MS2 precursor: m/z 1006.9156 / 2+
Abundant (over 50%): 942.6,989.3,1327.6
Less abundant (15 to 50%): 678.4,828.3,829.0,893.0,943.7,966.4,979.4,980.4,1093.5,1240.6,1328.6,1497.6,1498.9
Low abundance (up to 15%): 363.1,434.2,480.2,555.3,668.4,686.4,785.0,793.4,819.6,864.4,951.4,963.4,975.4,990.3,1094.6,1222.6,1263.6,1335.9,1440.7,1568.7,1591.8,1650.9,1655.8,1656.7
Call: EVESAGLSM(ox)NDADDEASEK (firm, 99%)
Chemical formula: C78H125N21O39S
Precursor mass error: +0.1 ppm
Intensity explained: 69%
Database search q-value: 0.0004
From protein: Na+/melibiose symporter (SAMN02745229_00953, A0A1M5W8T6)
Location: 211-229
Species: Butyrivibrio fibrisolvens
Residues the ladder does not order: D14-E15, S17-K19
Fragment matches: y3 at 363.1, y4 at 434.2, b6-H2O at 555.3, b7-H2O at 668.4, y6 at 678.4, b7 at 686.4, y15++ at 785.0, y7 at 793.4, y16-H2O++ at 819.6, y16++ at 828.3, y8 at 864.4, y17++ at 893.0, y18++ at 942.6, y9 at 979.4, y10 at 1093.5, y10 M+1 at 1094.6, y11-H2O at 1222.6, y11 at 1240.6, y12 at 1327.6, y12 M+1 at 1328.6, y13 at 1440.7, y14 at 1497.6, y15 at 1568.7, y16 at 1655.8, y16 M+1 at 1656.7

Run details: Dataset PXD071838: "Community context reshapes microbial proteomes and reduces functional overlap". The peptides result from digestion with trypsin. Fragmentation was done with CID. Fragment tolerance: 0.5 m/z.